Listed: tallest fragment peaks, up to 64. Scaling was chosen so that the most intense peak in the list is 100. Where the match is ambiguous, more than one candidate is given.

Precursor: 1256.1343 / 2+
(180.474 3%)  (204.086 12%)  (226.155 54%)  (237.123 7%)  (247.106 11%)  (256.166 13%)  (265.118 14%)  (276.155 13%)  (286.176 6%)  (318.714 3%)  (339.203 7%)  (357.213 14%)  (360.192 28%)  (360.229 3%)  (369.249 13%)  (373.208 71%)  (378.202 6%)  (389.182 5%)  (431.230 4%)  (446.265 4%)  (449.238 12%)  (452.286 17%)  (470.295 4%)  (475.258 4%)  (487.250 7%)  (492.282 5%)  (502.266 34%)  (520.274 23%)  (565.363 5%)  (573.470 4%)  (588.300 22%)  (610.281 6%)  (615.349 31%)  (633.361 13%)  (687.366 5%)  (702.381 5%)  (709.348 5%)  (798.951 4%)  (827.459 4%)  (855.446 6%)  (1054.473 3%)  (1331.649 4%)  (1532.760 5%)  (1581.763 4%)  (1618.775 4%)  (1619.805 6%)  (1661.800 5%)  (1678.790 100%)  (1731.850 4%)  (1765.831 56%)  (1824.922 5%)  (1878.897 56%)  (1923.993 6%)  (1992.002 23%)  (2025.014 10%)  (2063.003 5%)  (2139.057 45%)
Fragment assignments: nothing assigned
Top hit: unidentified

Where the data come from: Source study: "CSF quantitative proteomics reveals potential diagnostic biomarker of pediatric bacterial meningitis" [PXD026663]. Taxonomy: Homo sapiens. The sample was digested using trypsin. The instrument in this experiment was Q Exactive. Fragment peaks have been charge-reduced to 1+ wherever their charge could be determined.